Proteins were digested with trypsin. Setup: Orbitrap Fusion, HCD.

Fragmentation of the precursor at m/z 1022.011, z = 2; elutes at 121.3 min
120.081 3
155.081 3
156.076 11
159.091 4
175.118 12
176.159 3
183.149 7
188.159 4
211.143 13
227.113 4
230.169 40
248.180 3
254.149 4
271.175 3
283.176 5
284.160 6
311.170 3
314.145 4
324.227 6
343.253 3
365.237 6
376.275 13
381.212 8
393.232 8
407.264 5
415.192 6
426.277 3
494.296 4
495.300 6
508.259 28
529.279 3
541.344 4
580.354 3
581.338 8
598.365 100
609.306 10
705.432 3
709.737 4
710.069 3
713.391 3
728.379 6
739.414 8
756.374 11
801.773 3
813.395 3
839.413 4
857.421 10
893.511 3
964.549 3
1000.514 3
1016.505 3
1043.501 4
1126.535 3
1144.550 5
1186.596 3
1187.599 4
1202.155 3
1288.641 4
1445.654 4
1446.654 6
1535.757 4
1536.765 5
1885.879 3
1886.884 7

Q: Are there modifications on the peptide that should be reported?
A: Yes. To be listed: a TMT 6/10/11-plex tag on the N-terminus.

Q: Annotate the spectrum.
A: {"y1 +R": 175.118, "y5": 541.344, "y6 +G": 598.365, "y7 +D": 713.391, "y9 +TW": 1000.514, "y10 +W": 1186.596, "y13 +TFT": 1535.757, "b1 +(tmt)-Y": 393.232, "b2 +D": 508.259, "b3 +T": 609.306, "b4 +F": 756.374, "b5 +T": 857.421, "b6 +W": 1043.501, "b7 +T": 1144.550, "b9 +WD": 1445.654, "y2-NH3": 271.175, "y4-H2O": 426.277, "y6-NH3": 581.338, "b5-H2O": 839.413, "b7-H2O": 1126.535, "a1": 365.237, "a4": 728.379, "int. GP": 155.081, "int. PGV": 254.149, "int. GPGV": 311.170, "imm(F)": 120.081, "imm(W)": 159.091, "whole tag": 230.169, "y10 isotope": 1187.599, "b9 isotope": 1446.654, "y13 isotope": 1536.765}

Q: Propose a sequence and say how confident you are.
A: {"(tmt)-YDTFTWTWDGPGVLR": 0.99}

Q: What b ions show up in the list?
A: b1, b2, b3, b4, b5, b6, b7 and b9.

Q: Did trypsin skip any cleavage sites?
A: There are none.

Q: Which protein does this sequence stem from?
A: Lysophosphatidylcholine acyltransferase (LPCAT, Q0KHU5), residues 266 to 280.

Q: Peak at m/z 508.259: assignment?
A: m/z 508.259 is b2: the first 2 residues (YD), charge 1+.